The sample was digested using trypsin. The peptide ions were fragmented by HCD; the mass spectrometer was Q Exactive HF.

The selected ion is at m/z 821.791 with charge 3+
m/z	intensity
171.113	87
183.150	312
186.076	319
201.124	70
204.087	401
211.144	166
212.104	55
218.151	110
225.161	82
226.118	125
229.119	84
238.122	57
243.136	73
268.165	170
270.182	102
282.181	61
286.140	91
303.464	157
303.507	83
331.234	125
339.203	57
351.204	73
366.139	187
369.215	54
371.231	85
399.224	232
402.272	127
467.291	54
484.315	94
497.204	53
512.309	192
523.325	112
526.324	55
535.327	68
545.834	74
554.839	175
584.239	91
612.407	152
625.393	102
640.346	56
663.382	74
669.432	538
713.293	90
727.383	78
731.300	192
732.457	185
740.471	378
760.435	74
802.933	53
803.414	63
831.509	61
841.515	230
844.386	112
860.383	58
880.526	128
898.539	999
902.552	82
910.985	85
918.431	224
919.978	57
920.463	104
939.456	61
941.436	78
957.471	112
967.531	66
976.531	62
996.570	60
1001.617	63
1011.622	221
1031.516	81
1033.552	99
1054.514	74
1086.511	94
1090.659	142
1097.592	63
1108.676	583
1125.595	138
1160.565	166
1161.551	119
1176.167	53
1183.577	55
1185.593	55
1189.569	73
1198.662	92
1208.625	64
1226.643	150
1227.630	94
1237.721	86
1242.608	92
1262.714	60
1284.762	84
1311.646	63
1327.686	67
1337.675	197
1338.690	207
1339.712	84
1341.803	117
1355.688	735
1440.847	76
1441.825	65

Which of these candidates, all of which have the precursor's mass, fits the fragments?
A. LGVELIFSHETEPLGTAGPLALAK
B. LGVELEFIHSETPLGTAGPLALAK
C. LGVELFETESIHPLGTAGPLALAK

A
How many b and y ions does each candidate match? 23 for A, 19 for B and 18 for C.

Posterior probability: 0.99
Ion assignments:
171.113	b2
183.150	internal PL-CO
201.124	y2-NH3
211.144	internal PL
218.151	y2
226.118	internal AGP
229.119	internal VE
243.136	internal EL
268.165	internal PLG
270.182	b3
282.181	internal PLA
286.140	internal GVE
331.234	y3
339.203	internal AGPL
369.215	internal PLGT
371.231	a4
399.224	b4
402.272	y4
484.315	a5
497.204	internal HETE
512.309	b5
545.834	y12-H2O^2
554.839	y12^2
612.407	y6
625.393	b6
669.432	y7
740.471	y8
802.933	y16^2
841.515	y9
880.526	y10-H2O
898.539	y10
910.985	y18-H2O^2
967.531	y19-H2O^2
976.531	y19^2
1011.622	y11
1090.659	y12-H2O
1097.592	y21^2
1108.676	y12
1125.595	b10
1208.625	b11-H2O
1226.643	b11
1237.721	y13
1327.686	a12
1337.675	b12-H2O
1355.688	b12